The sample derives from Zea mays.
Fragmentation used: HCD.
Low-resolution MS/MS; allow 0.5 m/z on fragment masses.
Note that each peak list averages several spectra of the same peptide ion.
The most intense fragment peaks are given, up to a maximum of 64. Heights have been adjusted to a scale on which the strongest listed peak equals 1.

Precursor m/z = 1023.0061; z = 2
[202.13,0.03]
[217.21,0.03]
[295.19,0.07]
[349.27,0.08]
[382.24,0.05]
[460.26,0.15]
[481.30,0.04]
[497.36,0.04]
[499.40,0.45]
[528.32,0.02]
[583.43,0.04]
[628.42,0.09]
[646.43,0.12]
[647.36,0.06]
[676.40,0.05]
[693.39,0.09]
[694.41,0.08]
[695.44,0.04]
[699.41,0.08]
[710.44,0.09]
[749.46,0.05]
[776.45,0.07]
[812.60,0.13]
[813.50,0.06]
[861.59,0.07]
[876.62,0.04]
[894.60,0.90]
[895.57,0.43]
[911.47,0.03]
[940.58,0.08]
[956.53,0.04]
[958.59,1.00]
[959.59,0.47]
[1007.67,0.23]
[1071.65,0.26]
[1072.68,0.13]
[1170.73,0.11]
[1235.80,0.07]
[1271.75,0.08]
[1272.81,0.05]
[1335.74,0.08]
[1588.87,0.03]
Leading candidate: VFFSNDTYLPSQM(+15.99)PAALK (prob. 0.90)
Modified residues: oxidation on M13; Monoisotopic mass: 2043.9976 Da; Bonds covered: 8 of 17; Stretches of unproven order: V1-S4, N5-D6, T7-Y8, P14-K18
Ion assignments:
[202.13,0.03] [none]
[217.21,0.03] [none]
[295.19,0.07] [none]
[349.27,0.08] [none]
[382.24,0.05] [none]
[460.26,0.15] [none]
[481.30,0.04] [b4]
[497.36,0.04] [none]
[499.40,0.45] [y5]
[528.32,0.02] [none]
[583.43,0.04] [none]
[628.42,0.09] [y6-H2O]
[646.43,0.12] [y6]
[647.36,0.06] [y6 iso1]
[676.40,0.05] [none]
[693.39,0.09] [b6-NH3]
[694.41,0.08] [none]
[695.44,0.04] [none]
[699.41,0.08] [none]
[710.44,0.09] [b6]
[749.46,0.05] [none]
[776.45,0.07] [none]
[812.60,0.13] [none]
[813.50,0.06] [none]
[861.59,0.07] [y8]
[876.62,0.04] [none]
[894.60,0.90] [none]
[895.57,0.43] [none]
[911.47,0.03] [none]
[940.58,0.08] [y9-H2O]
[956.53,0.04] [b8-H2O]
[958.59,1.00] [y9]
[959.59,0.47] [y9 iso1]
[1007.67,0.23] [none]
[1071.65,0.26] [y10]
[1072.68,0.13] [y10 iso1]
[1170.73,0.11] [none]
[1235.80,0.07] [none]
[1271.75,0.08] [b11]
[1272.81,0.05] [b11 iso1]
[1335.74,0.08] [y12]
[1588.87,0.03] [none]